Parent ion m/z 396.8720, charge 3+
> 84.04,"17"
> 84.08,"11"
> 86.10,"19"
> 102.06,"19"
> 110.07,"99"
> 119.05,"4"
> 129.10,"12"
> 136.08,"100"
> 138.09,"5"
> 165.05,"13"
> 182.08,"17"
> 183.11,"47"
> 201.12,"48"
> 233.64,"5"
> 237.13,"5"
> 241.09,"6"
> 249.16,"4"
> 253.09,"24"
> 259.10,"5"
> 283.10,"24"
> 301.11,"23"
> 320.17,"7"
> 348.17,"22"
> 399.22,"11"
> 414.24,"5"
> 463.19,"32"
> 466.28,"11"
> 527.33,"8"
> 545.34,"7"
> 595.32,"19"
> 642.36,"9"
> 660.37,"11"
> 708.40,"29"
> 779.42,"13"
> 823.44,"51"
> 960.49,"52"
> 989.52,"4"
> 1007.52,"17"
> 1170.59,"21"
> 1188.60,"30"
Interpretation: EVHDLERKY
Conf.: 0.99
Other candidates: none
Formula: C52H81N15O17 | Precursor mass error: +0.6 ppm | Explained intensity: 74%
Matched peaks:
E-H2O immonium 84.04
K-NH3 immonium 84.08
L/I immonium 86.10
a1 102.06
H immonium 110.07
Y immonium 136.08
y1 182.08
a2 201.12
y3++ 233.64
internal-VH 237.13
internal-HD 253.09
b3-H2O 348.17
internal-ERK 414.24
b4-H2O 463.19
y3 466.28
internal-LERK 527.33
y4 595.32
y5 708.40
y6 823.44
y7 960.49
b8-H2O 989.52
b8 1007.52
precursor 1188.60

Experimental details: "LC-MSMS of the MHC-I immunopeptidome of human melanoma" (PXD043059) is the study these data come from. Species: Homo sapiens. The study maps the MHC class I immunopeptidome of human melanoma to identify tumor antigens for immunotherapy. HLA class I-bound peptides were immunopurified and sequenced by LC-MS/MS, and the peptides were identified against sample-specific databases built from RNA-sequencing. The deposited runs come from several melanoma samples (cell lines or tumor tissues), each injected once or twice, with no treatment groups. Experimental condition: extract: MHC class I immunoprecipitated peptides. The peptides under study were measured in the absence of a protease digestion step. The peptides were measured on orbitrap.